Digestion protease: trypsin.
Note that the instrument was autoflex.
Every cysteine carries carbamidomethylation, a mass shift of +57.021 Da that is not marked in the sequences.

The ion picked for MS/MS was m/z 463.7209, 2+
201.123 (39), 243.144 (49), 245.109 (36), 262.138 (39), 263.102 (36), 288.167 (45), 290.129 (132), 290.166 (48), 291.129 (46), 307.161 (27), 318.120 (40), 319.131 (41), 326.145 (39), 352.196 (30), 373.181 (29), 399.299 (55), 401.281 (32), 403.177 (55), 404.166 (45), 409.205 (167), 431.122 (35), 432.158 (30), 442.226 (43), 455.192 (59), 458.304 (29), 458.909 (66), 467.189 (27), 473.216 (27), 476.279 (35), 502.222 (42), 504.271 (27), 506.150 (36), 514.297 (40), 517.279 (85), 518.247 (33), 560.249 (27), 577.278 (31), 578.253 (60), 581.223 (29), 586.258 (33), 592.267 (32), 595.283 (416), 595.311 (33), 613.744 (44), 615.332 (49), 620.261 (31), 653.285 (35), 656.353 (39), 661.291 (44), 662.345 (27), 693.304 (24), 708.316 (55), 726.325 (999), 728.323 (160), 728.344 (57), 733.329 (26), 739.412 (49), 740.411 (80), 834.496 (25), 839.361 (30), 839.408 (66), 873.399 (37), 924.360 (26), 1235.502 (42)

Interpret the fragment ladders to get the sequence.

The neutral mass of the precursor (m/z 463.7209, 2+) is 925.427 Da.

The y-ion series, read from the C-terminus, with a start of 19.018 (water plus a proton):
y2 262.138: +243.120 = maybe D + K, or G + W, or R + S; order not shown
y3 409.205: +147.067 = F
y4 595.283: +186.078 = W
y5 726.325: +131.042 = M
y6 839.408: +113.083 = L/I
Step from the final y ion to the whole peptide (MH+): 87.03 = S

b series, read from the N-terminus, starting from a proton (1.007):
b2 201.123: +200.116 = maybe L/I + S, or T + V; order not shown
b4 518.247: +317.124 = maybe M + W; order not shown
From the last b ion up to MH+ less water: 390.18 = a gap, not read here

Putting the steps together: SLMWF(243.120 Da). This is not a full sequence. Each L may be isoleucine.

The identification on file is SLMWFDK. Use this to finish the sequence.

243.120 = DK (calculated 243.122)
Whole peptide: calculated 925.437 Da, measured 925.427.

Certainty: very high
Identified fragments: 726.33 y5, 595.28 y4, 409.21 y3, 839.41 y6, 578.25 y4-17, 708.32 y5-18, 201.12 b2, 262.14 y2, 245.11 y2-17, 263.10 int(FD), 518.25 b4, 577.28 y4-18